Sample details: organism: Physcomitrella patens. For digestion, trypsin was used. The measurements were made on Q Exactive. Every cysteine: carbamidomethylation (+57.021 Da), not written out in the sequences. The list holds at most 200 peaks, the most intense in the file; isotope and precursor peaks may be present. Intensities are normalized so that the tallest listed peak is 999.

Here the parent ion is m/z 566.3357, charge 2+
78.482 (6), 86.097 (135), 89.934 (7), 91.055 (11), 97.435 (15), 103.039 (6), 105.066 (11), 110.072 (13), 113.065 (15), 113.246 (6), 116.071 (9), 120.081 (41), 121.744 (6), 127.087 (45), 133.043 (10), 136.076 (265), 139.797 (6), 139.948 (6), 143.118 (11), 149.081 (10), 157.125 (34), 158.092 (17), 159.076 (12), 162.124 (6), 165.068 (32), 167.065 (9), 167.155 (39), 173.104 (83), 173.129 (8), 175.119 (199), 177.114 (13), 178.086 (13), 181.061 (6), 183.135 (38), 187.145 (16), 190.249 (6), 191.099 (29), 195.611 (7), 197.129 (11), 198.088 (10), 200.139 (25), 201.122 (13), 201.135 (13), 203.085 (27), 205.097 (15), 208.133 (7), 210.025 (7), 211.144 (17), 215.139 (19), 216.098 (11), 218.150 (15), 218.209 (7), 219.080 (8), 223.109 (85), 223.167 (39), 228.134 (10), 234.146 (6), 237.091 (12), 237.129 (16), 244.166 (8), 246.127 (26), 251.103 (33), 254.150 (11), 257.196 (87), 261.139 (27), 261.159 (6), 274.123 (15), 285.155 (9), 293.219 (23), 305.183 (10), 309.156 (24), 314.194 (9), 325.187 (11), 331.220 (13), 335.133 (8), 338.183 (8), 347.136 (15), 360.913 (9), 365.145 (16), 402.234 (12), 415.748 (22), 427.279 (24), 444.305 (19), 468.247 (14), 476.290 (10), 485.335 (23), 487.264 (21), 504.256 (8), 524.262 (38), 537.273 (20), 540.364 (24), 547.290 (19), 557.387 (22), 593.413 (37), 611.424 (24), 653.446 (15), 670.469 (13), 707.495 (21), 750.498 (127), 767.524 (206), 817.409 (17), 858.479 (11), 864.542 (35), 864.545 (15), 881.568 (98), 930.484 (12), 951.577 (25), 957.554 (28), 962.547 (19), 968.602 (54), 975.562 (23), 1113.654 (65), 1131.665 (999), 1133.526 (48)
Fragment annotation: 175.119 y1 +R, 331.220 y2 +R, 444.305 y3 +L, 557.387 y4 +I, 670.469 y5 +L, 767.524 y6 +P, 881.568 y7 +N, 968.602 y8 +S, 251.103 b2 +YS, 365.145 b3 +N, 957.554 b8, 158.092 y1-NH3, 314.194 y2-NH3, 427.279 y3-NH3, 540.364 y4-NH3, 653.446 y5-NH3, 750.498 y6-NH3, 864.542 y7-NH3, 951.577 y8-NH3, 476.290 y8-NH3++, 347.136 b3-H2O, 223.109 a2, 1131.665 parent, 325.187 internal NPL, 593.413 internal PLILR, 86.097 L/I immonium, 136.076 Y immonium
Match: YSNPLILRR - 99%
Elemental formula: C51H86N16O13 | Theoretical neutral mass: 1130.6560 Da | Precursor error: +0.7 ppm | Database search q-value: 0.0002 | Observed mass: 1130.657 Da | Order taken from the database: none